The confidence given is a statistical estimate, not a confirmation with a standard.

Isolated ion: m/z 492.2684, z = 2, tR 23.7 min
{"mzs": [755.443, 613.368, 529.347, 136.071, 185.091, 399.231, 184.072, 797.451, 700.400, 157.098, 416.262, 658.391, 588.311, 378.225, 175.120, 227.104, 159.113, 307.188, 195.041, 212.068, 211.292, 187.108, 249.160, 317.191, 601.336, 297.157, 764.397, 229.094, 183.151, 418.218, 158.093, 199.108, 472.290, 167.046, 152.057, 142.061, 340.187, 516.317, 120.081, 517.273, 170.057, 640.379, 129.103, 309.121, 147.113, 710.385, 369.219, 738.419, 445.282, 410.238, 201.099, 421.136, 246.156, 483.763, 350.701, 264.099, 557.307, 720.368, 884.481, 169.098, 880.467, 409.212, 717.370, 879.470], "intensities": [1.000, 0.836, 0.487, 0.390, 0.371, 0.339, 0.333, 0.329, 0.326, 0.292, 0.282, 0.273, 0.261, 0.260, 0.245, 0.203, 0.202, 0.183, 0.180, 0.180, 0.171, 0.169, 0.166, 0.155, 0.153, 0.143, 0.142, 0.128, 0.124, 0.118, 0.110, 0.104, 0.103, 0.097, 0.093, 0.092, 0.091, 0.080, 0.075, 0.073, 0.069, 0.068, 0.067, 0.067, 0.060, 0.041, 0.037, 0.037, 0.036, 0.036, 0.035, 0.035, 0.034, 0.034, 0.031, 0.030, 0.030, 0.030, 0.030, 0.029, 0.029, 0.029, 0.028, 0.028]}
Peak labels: y_1 +R at 175.120, y_2 +A at 246.156, y_3 +A at 317.191, y_4 +V at 416.262, y_5 +L at 529.347, y_6 +E at 658.391, y_7 +P at 755.443, y_7++ at 378.225, b_2 +NN at 229.094, y_1-NH3 at 158.093, y_4-NH3 at 399.231, y_6-H2O at 640.379, y_7-NH3 at 738.419, y_7-H2O++ at 369.219, b_2-NH3 at 212.068, b_3-NH3 at 309.121, b_7-H2O at 720.368, a_2 at 201.099, int PEL at 340.187
Possible identities:
  NNPELVAAR (prob. 99%)
Calculated mass: 982.5196 Da | Explained intensity: 37% | Cleavages seen: 7 of 8 | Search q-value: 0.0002 | Protein's organism: Brucella abortus | Measured neutral mass: 982.522 Da | Stretches of unproven order: none
Looks chimeric with: VSPSPAQLGK, 2+, precursor 492.28. Ions: y_1 at 147.113, b_2 at 187.108, y_5 at 516.317, y_6 at 613.368, y_7 at 700.400, y_8 at 797.451, y_9 at 884.481

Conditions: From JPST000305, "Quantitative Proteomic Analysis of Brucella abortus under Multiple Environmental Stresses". Sample from Brucella abortus. Protein digestion was performed with trypsin. The peptides were measured on Q Exactive.